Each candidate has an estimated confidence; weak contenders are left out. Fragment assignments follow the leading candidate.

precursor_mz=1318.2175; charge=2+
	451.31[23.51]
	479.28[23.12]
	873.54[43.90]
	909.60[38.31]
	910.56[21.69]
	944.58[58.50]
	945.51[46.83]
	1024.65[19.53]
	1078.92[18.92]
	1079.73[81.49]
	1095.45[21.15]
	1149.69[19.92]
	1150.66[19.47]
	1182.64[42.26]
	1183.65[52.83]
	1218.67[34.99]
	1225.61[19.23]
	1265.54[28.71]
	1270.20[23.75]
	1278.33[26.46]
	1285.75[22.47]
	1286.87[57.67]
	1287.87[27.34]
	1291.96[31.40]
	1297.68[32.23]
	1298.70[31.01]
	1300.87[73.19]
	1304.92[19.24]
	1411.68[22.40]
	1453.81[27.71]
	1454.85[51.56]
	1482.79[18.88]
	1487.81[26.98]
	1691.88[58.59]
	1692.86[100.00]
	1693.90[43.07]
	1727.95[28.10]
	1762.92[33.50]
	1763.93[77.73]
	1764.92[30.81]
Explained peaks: y5 at 909.60; y6 +D at 1024.65; y7 +A at 1095.45; y8 +S at 1182.64; y9 +D at 1297.68; y13 at 1691.88; y14 +A at 1762.92; y18^2 at 1078.92; b2 +[TMTpro]-SS at 479.28; b6 at 873.54; b7 +A at 944.58; b10 +PLA at 1225.61; b12 +LD at 1453.81; y1 or a2 at 451.31; y5 isotope at 910.56; y9 isotope at 1298.70
Best candidate: [TMTpro]-SSPPSIAPLALDSADLSEEK[TMTpro] [confident]
Modified residues: a TMTpro tag on the N-terminus and a TMTpro tag on K20; Chemical formula: C103[13C]14H193N23[15N]4O40; Theoretical neutral mass: 2634.4249 Da; Matched intensity: 35%; Cleavages seen: 9 of 19; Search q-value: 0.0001; Protein's organism: Homo sapiens; Precursor neutral mass: 2634.420 Da; Stretches of unproven order: S1-S2, P3-I6, P8-A10, L16-K20

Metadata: Sample origin: Homo sapiens. Conditions of this sample: strain: HEK293T; material: cultured cells; extract: AHA-labelled newly synthesized proteins, streptavidin enrichment. For digestion, trypsin was used. How were the spectra acquired? On Orbitrap Fusion Lumos, using CID. Fragments were measured at unit resolution, so match them within 0.5 m/z.